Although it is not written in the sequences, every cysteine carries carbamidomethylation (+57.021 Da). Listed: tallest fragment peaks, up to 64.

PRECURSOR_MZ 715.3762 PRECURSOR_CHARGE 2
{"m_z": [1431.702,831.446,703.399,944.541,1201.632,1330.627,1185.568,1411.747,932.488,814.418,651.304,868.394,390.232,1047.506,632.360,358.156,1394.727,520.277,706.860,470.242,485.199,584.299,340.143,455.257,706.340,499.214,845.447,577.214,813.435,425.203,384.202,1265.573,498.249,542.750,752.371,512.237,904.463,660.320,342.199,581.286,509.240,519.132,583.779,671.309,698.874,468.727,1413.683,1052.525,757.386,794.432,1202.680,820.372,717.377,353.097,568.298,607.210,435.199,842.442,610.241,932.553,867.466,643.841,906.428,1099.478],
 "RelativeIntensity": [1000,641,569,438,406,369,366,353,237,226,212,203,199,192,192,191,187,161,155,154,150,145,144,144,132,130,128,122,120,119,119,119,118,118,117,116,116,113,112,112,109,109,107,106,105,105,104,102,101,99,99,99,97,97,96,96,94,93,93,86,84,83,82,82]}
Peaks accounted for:
340.14  b3-H2O+
358.16  b3+
390.23  y3+
581.29  b5-H2O+
632.36  y5+
703.40  y6+
706.86  parent-NH3++
813.44  y7-H2O+
814.42  y7-NH3+
831.45  y7+
944.54  y8+
1201.63  y10+
Top hit: EVEQLQALEDKK (confidence 0.99)
Modified residues: none; Matched intensity: 30%; Cleavages seen: 7 of 11; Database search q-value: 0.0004; Measured neutral mass: 1428.738 Da

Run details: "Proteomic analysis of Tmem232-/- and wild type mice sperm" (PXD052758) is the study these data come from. Source organism: Mus musculus. Recorded for this sample: material: sperm from caudal epididymis; time: 8 weeks old; multiplexed genotypes: Tmem232 knockout and wild type. The peptides come from proteins digested with trypsin. The mass spectrometer was timsTOF Pro. Fragments with a clear isotope pattern were recalculated as singly charged ions.